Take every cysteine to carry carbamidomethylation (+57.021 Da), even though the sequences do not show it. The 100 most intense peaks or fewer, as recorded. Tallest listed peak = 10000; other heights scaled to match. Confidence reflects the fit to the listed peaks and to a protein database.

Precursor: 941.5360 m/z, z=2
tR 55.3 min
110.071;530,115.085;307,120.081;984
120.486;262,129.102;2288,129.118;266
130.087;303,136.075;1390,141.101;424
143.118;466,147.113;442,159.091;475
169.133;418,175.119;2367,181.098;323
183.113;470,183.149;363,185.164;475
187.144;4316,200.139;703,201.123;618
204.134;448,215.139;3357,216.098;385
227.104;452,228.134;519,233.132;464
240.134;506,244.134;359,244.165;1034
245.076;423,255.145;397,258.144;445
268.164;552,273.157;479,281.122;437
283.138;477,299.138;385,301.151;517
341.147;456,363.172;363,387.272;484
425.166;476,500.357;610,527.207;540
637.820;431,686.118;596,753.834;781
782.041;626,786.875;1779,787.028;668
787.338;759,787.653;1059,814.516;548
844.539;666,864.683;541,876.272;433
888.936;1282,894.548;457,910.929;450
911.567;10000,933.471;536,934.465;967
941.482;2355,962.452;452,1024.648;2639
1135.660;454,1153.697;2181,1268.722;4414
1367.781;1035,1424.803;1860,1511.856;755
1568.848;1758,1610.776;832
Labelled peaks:
* 175.119 = y1
* 387.272 = y3
* 500.357 = y4
* 814.516 = y7
* 911.567 = y8
* 1024.648 = y9
* 1153.697 = y10
* 1268.722 = y11
* 1367.781 = y12
* 1424.803 = y13
* 1511.856 = y14
* 1568.848 = y15
* 215.139 = b2
* 894.548 = y8-NH3
* 187.144 = a2
* 200.139 = NI-CO internal
* 228.134 = NI internal
* 245.076 = DE internal
* 281.122 = PSN-H2O internal
* 299.138 = PSN internal
* 301.151 = VGSG internal
Top hit: TLVGSGVDELPSNILLVR
Chance of being right: 0.99
Alternatives: none close
Modified residues: none | Intensity explained: 54% | Cleavages seen: 13 of 17 | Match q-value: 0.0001 | From protein: E3 ubiquitin-protein ligase SH3RF1 (Sh3rf1, Q69ZI1) | Location: 54-71 | Precursor neutral mass: 1881.057 Da

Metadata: Species sampled: Mus musculus. Sample conditions: material: keratinocytes; genotype: Cre-inducible TurboID-MAP3K1 transgenic. Protease for the digest: trypsin. Fragmentation by HCD; spectra measured on Orbitrap Eclipse.